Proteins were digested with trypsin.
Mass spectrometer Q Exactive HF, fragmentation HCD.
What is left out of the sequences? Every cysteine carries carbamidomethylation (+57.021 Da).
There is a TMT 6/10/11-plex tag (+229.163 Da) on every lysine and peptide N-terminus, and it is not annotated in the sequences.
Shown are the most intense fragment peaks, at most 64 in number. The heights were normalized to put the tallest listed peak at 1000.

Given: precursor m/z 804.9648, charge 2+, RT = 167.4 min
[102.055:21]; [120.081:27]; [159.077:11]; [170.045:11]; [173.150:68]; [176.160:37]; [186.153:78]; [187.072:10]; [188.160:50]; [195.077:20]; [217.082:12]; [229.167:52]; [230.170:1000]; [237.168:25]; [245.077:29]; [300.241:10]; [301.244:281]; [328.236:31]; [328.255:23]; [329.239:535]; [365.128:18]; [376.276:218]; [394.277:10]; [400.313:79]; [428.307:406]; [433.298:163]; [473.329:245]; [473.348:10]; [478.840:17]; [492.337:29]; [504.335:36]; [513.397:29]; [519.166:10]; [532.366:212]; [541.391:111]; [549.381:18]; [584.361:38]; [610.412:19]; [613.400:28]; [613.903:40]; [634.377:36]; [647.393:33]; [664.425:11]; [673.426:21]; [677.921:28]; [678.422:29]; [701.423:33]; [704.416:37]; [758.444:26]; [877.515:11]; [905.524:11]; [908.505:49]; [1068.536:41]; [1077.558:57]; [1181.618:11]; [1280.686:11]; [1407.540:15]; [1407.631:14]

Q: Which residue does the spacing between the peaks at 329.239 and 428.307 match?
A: Taking the difference yields 99.068, in agreement with valine (V), residue mass 99.068.

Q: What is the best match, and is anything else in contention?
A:
1) VVICGFGDVGK (99%)

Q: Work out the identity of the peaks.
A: 376.276 (y(1)) | 433.298 (y(2)) | 532.366 (y(3)) | 647.393 (y(4)) | 704.416 (y(5)) | 908.505 (y(7)) | 1068.536 (y(8)) | 1181.618 (y(9)) | 1280.686 (y(10)) | 329.239 (b(1)) | 428.307 (b(2)) | 541.391 (b(3)) | 701.423 (b(4)) | 758.444 (b(5)) | 1077.558 (b(8)) | 301.244 (a(1)) | 400.313 (a(2)) | 513.397 (a(3)) | 673.426 (a(4)) | 365.128 (int CGF) | 120.081 (imm(F)) | 230.170 (tag ion)